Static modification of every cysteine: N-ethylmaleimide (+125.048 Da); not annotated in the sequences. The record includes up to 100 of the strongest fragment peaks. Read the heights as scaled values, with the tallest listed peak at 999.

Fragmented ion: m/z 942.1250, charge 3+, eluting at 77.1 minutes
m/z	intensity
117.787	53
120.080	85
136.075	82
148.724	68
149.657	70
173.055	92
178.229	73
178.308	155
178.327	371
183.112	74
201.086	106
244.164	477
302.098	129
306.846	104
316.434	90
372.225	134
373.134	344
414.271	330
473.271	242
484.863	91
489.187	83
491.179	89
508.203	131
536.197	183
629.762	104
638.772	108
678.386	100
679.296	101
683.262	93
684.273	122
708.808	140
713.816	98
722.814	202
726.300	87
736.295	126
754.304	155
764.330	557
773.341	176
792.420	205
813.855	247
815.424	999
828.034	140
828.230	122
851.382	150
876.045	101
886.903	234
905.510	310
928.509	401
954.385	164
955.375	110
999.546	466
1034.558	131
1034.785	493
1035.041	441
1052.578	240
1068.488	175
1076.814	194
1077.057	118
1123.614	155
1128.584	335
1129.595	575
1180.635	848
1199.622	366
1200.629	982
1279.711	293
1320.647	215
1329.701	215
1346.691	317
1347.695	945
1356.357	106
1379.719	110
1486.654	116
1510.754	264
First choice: SPGPCGLEHESGPATVGAFINTYPGIK [0.90]
Theoretical neutral mass: 2823.3538 Da
Mass error: -0.2 ppm
Matched intensity: 32%
Backbone bonds with an ion: 12 of 26
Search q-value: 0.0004
Neutral mass: 2823.353 Da
Residues whose order the peaks leave open: S1-P2, G3-C5, G6-G12, P13-A14, T22-Y23, P24-K27
Ions assigned: {"imm(F)": 120.080, "imm(Y)": 136.075, "y4": 414.271, "b12-H2O²⁺": 629.762, "b12²⁺": 638.772, "y6": 678.386, "b14-H2O²⁺": 713.816, "b14²⁺": 722.814, "b15-H2O²⁺": 764.330, "b15²⁺": 773.341, "y7": 792.420, "b16-H2O²⁺": 813.855, "b17²⁺": 851.382, "b18²⁺": 886.903, "y8": 905.510, "y9-H2O": 1034.558, "y9": 1052.578, "y10": 1123.614, "y22²⁺": 1129.595, "y11": 1180.635, "y12": 1279.711, "y25²⁺": 1320.647}
Likely interfering peptide: GDEAYFAEALGDAVTQPK (2+), giving b2 173.055, y2 244.164, b3 302.098, y3 372.225, b4 373.134, y4 473.271, b5 536.197, b7 754.304, y8 815.424, y9 928.509, b9 954.385, y10 999.546, y12 1199.622, y13 1346.691

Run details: Species listed for the study: Yarrowia lipolytica and Rhodotorula toruloides. Proteins were subjected to digestion with trypsin. Ion dissociation was performed by HCD.